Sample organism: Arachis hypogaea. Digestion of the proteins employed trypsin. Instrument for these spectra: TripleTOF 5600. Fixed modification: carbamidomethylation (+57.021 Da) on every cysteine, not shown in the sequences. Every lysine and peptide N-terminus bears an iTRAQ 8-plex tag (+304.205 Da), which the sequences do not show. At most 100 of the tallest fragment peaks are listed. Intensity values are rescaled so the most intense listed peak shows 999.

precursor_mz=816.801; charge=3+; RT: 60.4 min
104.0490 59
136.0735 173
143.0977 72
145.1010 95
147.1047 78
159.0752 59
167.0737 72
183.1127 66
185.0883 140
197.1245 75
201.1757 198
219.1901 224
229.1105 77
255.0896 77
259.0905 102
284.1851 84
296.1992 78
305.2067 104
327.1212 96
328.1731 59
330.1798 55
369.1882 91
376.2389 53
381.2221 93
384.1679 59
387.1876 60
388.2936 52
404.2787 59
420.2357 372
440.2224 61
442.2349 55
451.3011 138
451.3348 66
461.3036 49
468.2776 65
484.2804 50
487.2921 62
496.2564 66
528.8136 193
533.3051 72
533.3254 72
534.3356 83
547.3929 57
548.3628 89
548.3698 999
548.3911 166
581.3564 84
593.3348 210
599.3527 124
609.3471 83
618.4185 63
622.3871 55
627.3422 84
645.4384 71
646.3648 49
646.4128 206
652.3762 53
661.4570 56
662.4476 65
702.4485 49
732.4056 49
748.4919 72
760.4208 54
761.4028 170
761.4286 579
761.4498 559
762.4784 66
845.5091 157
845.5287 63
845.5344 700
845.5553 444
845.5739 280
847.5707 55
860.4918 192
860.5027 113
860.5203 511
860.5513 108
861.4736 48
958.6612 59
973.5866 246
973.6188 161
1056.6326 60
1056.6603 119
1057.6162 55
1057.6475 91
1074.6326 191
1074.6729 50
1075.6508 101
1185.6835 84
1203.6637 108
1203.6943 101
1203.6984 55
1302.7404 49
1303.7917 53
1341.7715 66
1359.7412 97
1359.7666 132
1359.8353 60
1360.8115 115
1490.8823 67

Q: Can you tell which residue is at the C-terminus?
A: Lysine (K).

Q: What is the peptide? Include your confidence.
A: DILDVLTEVGMIPSLPK (near certain)

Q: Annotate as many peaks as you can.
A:
ion	m/z
int(TEVG)	387.1876
b1	420.2357
b2	533.3254
y2	548.3698
a3	618.4185
b3	646.4128
y3	661.4570
y4	748.4919
b4	761.4286
y5	845.5344
b5	860.5027
b6	973.5866
b7-18	1056.6326
b7	1074.6326
b8-18	1185.6835
b8	1203.6637
b9	1302.7404
b10-18	1341.7715
b10	1359.7666

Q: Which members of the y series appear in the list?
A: y2, y3, y4 and y5.

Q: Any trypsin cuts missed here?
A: No.

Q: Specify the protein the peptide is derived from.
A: DNA-directed RNA polymerase subunit beta (Ahy_B08g089970, A0A444XZA3), residues 539 to 555 (shared; other genes: 1).

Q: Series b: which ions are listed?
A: b1, b2, b3, b4, b5, b6, b7, b8, b9 and b10.